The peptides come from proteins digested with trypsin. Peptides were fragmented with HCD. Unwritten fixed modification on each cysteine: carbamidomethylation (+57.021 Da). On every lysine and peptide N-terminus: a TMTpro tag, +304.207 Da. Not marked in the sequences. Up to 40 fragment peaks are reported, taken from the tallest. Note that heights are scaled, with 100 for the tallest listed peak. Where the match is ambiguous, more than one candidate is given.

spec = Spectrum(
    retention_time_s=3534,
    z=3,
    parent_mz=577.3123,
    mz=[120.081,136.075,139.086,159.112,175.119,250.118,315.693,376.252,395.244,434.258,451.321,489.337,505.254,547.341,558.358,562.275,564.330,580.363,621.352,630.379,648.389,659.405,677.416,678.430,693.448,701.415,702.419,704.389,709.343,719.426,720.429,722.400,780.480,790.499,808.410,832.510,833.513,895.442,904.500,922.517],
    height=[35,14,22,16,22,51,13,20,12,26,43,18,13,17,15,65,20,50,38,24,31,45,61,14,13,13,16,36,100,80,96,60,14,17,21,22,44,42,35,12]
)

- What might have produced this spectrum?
  TGTGTLSVFGMQAR
Posterior probability: 99%
Other contenders: -

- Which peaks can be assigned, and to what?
  120.081 imm(F); 175.119 y1; 505.254 y4; 562.275 y5; 564.330 b3; 621.352 b4; 704.389 b5-H2O; 709.343 y6; 722.400 b5; 808.410 y7; 895.442 y8; 904.500 b7-H2O; 922.517 b7

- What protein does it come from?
  Thymidylate synthase (TYMS, P04818), residues 51 to 64.

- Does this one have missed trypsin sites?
  Count: 0.

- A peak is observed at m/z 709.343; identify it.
  You are looking at y6 at m/z 709.343, which corresponds to the last 6 residues (FGMQAR), charge 1+.